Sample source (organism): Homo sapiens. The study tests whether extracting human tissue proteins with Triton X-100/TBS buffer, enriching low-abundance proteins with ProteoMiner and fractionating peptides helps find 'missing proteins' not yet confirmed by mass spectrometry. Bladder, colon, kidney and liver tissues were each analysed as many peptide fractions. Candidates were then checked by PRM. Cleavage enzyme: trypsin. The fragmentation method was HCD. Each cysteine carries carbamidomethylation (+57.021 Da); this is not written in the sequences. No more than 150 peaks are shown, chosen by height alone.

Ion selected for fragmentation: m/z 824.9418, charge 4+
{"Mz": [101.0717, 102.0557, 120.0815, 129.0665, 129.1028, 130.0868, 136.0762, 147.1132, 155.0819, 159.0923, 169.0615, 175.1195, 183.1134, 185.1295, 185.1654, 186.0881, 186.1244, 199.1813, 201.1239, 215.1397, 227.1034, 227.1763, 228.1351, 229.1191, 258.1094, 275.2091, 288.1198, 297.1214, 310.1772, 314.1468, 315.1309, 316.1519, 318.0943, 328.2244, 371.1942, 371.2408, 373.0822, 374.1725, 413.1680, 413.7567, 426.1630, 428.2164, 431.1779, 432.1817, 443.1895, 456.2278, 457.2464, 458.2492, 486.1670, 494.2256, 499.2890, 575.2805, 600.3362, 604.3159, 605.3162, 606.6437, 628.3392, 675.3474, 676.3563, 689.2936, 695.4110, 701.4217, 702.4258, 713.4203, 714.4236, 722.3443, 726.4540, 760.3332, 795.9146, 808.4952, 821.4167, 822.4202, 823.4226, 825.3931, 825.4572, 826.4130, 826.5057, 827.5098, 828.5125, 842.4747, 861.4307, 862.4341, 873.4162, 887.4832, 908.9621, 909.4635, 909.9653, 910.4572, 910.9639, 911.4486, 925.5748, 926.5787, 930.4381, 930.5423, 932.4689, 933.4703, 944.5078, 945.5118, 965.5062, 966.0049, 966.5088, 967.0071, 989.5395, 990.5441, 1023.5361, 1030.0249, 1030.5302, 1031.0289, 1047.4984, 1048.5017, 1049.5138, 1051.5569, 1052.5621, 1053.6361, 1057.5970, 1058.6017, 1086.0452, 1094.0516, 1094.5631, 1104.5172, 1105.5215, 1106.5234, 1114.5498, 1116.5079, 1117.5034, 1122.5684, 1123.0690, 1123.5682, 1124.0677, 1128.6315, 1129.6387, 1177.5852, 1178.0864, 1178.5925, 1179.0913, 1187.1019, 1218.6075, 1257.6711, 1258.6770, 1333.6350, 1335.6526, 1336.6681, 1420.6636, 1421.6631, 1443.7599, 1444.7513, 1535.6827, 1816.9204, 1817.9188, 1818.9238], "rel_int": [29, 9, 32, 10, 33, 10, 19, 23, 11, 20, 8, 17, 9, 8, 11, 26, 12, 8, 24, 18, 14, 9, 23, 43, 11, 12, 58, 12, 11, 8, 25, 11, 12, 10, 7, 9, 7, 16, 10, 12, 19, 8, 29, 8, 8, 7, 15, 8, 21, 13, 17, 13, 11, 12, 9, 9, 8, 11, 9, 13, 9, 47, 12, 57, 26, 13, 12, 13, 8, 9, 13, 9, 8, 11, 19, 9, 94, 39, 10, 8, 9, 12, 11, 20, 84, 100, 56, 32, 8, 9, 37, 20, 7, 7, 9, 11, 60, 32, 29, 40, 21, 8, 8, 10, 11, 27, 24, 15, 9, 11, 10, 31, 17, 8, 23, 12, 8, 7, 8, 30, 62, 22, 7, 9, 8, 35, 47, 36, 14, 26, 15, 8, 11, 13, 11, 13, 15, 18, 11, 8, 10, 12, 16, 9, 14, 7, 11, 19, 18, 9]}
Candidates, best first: {"GKAEITLLVQGQELPEFWEALGGEPSEIKK": "near certain"}
Monoisotopic mass: 3295.7340 Da
Precursor mass error: +1.2 ppm
Share of listed intensity explained: 54%
Backbone bonds with an ion: 21 of 29
Marked peaks: 101.0717 immonium Q; 102.0557 immonium E; 120.0815 immonium F; 129.1028 y1-H2O; 130.0868 y1-NH3; 147.1132 y1; 159.0923 immonium W; 186.1244 b2; 228.1351 internal LGG; 275.2091 y2; 297.1214 internal GQE-H2O; 314.1468 internal QGQ; 315.1309 internal GQE; 328.2244 internal ITL; 371.1942 internal QEL; 374.1725 internal PEF; 413.7567 b8^2; 428.2164 internal GQEL; 443.1895 internal QGQE; 499.2890 b5; 600.3362 b6; 689.2936 internal PEFWE; 695.4110 b7-H2O; 701.4217 y6; 702.4258 y6+i; 713.4203 b7; 714.4236 b7+i; 760.3332 internal PEFWEA; 795.9146 y14^2; 808.4952 b8-H2O; 887.4832 y8; 908.9621 y16^2; 909.4635 y16^2+i; 909.9653 y16^2+2i; 925.5748 b9; 926.5787 b9+i; 944.5078 y9; 945.5118 y9+i; 965.5062 y17^2; 966.0049 y17^2+i; 966.5088 y17^2+2i; 967.0071 y17^2+3i; 1030.0249 y18^2; 1030.5302 y18^2+i; 1031.0289 y18^2+2i; 1053.6361 b10; 1057.5970 y10; 1058.6017 y10+i; 1094.0516 y19^2; 1122.5684 y20^2; 1123.0690 y20^2+i; 1123.5682 y20^2+2i; 1124.0677 y20^2+3i; 1128.6315 y11; 1129.6387 y11+i; 1177.5852 y21-H2O^2; 1178.0864 y21-H2O^2+i; 1178.5925 y21-H2O^2+2i; 1179.0913 y21-H2O^2+3i; 1257.6711 y12; 1258.6770 y12+i; 1443.7599 y13; 1444.7513 y13+i; 1816.9204 y16; 1817.9188 y16+i; 1818.9238 y16+2i